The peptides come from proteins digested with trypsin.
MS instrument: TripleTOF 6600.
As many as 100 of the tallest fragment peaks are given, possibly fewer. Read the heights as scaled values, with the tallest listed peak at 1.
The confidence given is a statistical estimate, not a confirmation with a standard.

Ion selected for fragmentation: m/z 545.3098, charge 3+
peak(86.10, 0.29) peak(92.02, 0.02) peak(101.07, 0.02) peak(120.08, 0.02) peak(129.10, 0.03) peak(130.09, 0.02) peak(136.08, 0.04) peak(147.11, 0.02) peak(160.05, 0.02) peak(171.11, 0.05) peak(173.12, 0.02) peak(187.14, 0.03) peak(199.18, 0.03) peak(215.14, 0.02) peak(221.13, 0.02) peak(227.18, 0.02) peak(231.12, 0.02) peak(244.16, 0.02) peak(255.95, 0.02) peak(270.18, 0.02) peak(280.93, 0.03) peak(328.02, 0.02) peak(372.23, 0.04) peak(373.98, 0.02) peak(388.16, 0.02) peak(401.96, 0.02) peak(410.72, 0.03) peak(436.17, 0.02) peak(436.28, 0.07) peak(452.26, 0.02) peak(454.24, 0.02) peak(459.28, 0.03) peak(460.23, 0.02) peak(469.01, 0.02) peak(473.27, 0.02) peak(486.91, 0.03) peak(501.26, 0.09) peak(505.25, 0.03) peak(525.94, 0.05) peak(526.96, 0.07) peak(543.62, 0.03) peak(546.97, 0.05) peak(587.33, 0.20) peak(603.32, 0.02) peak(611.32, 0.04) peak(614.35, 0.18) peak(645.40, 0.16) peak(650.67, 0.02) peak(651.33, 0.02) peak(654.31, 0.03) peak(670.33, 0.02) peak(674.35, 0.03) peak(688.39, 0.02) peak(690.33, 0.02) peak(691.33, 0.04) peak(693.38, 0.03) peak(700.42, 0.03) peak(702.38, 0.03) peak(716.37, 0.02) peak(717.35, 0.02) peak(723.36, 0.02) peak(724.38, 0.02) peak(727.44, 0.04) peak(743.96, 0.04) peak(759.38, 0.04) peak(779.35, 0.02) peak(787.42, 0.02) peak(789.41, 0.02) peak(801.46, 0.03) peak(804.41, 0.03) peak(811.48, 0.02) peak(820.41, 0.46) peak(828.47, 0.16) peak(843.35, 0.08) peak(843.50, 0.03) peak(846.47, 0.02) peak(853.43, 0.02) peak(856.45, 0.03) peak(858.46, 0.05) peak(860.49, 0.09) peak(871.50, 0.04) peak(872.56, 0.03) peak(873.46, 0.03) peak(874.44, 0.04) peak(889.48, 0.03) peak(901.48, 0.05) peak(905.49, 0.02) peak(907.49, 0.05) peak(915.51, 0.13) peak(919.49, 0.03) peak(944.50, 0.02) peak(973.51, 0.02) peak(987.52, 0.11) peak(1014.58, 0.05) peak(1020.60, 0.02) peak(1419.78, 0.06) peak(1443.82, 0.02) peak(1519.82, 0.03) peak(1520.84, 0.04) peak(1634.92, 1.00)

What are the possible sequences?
{"LTYNKVSTILEQPK": "secure, 99%"}

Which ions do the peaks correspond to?
86.10 (Imm-L/I) | 101.07 (Imm-Q) | 129.10 (y1-H2O) | 130.09 (y1-NH3) | 136.08 (Imm-Y) | 147.11 (y1) | 187.14 (a2) | 215.14 (b2) | 372.23 (y3) | 454.24 (b8 2+) | 501.26 (y4) | 603.32 (b5-NH3) | 614.35 (y5) | 702.38 (b6-NH3) | 727.44 (y6) | 789.41 (b7-NH3) | 828.47 (y7) | 889.48 (b8-H2O) | 907.49 (b8) | 915.51 (y8) | 1014.58 (y9) | 1419.78 (y12) | 1520.84 (y13)

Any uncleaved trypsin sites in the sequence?
The enzyme failed to cut after K5, giving a count of 1.

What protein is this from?
Ribonuclease R (rnr, C3KE65), residues 391 to 404.